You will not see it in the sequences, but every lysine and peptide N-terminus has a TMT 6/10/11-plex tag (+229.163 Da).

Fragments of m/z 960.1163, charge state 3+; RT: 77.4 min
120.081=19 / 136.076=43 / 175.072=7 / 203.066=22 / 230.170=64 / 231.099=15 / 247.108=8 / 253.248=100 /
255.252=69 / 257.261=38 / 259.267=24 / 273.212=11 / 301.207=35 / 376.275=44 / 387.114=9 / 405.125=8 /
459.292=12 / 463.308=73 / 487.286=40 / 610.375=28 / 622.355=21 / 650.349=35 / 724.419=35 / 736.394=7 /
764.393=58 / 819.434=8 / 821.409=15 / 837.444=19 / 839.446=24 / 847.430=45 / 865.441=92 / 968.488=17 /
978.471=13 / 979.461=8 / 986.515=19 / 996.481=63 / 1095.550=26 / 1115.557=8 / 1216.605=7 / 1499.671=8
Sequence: AWYNTMVSDSDYTEFDNFSK, near certain, 99%
Error: +2.1 ppm; Bonds covered: 16 of 19; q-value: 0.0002; Order not fixed by the main ion series: S8-D11
Peaks accounted for:
120.081=19 = F immonium / 136.076=43 = Y immonium / 175.072=7 = internal-SD-28 / 203.066=22 = internal-SD / 230.170=64 = intact tag / 231.099=15 = internal-TE / 247.108=8 = ? / 253.248=100 = ? /
255.252=69 = ? / 257.261=38 = ? / 259.267=24 = ? / 273.212=11 = a1 / 301.207=35 = b1 / 376.275=44 = y1 / 387.114=9 = ? / 405.125=8 = internal-SDSD /
459.292=12 = a2 / 463.308=73 = y2 / 487.286=40 = b2 / 610.375=28 = y3 / 622.355=21 = a3 / 650.349=35 = b3 / 724.419=35 = y4 / 736.394=7 = a4 /
764.393=58 = b4 / 819.434=8 = ? / 821.409=15 = ? / 837.444=19 = a5 / 839.446=24 = y5 / 847.430=45 = b5-18 / 865.441=92 = b5 / 968.488=17 = a6 /
978.471=13 = b6-18 / 979.461=8 = b6-17 / 986.515=19 = y6 / 996.481=63 = b6 / 1095.550=26 = b7 / 1115.557=8 = y7 / 1216.605=7 = y8 / 1499.671=8 = b11

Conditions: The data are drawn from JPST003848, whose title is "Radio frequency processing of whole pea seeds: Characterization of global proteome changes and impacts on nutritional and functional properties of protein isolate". Origin (species): Lathyrus oleraceus subsp. oleraceus. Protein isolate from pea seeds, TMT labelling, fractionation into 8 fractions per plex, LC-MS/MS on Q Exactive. Sample conditions: material: seed protein isolate. For digestion, trypsin was used. Acquisition was done on Q Exactive.